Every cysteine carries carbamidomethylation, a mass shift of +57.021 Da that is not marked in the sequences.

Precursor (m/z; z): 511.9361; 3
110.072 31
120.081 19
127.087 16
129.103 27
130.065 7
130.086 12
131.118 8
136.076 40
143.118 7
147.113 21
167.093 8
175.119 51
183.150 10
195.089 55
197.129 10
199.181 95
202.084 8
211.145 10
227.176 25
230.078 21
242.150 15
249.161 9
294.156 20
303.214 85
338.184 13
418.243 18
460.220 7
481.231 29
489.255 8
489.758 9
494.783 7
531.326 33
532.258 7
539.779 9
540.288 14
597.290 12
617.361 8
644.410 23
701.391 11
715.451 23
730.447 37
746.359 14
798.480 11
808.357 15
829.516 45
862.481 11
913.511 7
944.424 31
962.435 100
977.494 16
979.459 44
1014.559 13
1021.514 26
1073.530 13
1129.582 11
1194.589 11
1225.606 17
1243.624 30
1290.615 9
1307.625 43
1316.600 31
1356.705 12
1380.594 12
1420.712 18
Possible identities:
  LLNDTDM(+15.99)AIIDKR (prob. 0.99)
Molecular formula: C64H112N18O23S | Precursor mass error: -0.2 ppm | Matched intensity: 39% | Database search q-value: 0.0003 | Taxon: Enterobacter cloacae | Precursor neutral mass: 1532.786 Da | Order not fixed by the main ion series: none
Annotation: {"y1": 175.119, "y2": 303.214, "y3": 418.243, "y4": 531.326, "y5": 644.410, "y6": 715.451, "y7": 862.481, "y8^2+": 489.255, "y9^2+": 539.779, "y10^2+": 597.290, "y11": 1307.625, "y12": 1420.712, "b2": 227.176, "y7-CH4SO": 798.480, "y8-CH4SO": 913.511, "y9-CH4SO": 1014.559, "y10-CH4SO": 1129.582, "y11-CH4SO": 1243.624, "y11-NH3": 1290.615, "y12-CH4SO": 1356.705, "a2": 199.181, "y8^2+ isotope": 489.758}

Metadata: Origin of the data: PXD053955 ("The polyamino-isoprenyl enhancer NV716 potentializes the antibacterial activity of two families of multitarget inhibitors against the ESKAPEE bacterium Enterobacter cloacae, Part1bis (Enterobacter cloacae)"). Organism of origin: Enterobacter cloacae. The sample: strain: ATCC 23355; material: cell lysate; extract: streptavidin enrichment of click-labelled proteins. enzyme=trypsin. Which instrument? Q Exactive Plus. Processing: isotope clusters collapsed and converted to charge 1; other peaks left as measured.